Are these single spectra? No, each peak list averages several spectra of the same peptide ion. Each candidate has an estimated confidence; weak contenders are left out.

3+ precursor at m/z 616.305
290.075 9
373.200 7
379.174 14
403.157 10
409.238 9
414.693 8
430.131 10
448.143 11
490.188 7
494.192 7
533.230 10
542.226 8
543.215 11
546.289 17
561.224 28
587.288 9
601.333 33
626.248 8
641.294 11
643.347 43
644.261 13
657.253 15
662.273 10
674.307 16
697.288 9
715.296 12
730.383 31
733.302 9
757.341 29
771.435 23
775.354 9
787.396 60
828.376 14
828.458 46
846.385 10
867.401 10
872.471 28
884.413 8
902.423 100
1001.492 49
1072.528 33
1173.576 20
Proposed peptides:
1. LC(+57.02)ESALTAVDGSPHYVK, probability 99%
Theoretical neutral mass: 1845.8931 Da | Matched intensity: 68% | Bonds covered: 13 of 16 | Residues the ladder does not order: C2-E3, Y15-K17
Peaks accounted for:
290.075  int. C(+57.02)E
373.200  int. SALT
403.157  b3
409.238  y3
448.143  int. C(+57.02)ESA
490.188  b4
533.230  a5
543.215  b5-H2O
546.289  y4
561.224  b5
587.288  y11 2+
643.347  y5
674.307  b6
730.383  y6
757.341  b7-H2O
775.354  b7
787.396  y7
828.376  b8-H2O
846.385  b8
867.401  y16 2+
884.413  y8-H2O
902.423  y8
1001.492  y9
1072.528  y10
1173.576  y11

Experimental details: In terms of species, the sample is from Zea mays. Fragmentation type: CID.